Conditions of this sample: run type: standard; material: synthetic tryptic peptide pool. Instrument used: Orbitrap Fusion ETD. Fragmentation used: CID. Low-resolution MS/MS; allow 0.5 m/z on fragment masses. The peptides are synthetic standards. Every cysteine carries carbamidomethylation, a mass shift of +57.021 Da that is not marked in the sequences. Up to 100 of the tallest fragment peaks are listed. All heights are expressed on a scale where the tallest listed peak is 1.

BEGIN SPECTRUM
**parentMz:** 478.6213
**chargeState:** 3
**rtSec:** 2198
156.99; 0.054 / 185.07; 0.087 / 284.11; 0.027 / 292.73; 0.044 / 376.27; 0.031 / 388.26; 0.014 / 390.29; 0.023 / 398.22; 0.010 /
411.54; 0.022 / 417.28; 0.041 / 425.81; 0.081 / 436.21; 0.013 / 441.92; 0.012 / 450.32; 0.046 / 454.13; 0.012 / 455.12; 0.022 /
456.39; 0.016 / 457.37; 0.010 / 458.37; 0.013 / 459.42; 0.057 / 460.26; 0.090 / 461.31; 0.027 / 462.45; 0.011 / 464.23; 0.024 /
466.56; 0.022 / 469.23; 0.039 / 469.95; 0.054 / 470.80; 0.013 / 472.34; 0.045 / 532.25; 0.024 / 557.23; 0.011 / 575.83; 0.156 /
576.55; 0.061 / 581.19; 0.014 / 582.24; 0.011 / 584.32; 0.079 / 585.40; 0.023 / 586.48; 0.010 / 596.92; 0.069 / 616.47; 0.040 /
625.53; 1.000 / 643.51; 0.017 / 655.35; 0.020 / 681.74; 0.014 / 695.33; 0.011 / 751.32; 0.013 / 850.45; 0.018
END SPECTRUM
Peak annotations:
* 156.99 = a2
* 185.07 = b2
* 284.11 = b3
* 292.73 = y5(2+)
* 390.29 = b8(2+)
* 425.81 = b9(2+)
* 469.23 = y4-18
* 532.25 = y10(2+)
* 575.83 = y11(2+)
* 584.32 = y5
* 585.40 = y5 isotope
* 625.53 = y12(2+)
* 655.35 = y6
Plausible peptides:
#1 ALVSAHSLAPLNLK	0.99
Mods: none
Formula: C65H112N18O18
Calculated mass: 1432.8402 Da
Precursor mass error: +1.3 ppm
Share of listed intensity explained: 65%
Cleavages seen: 5 of 13
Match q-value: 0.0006
Peptide ends: one end was not made by the enzyme
Stretches of unproven order: A1-L2, A5-L8, P10-K14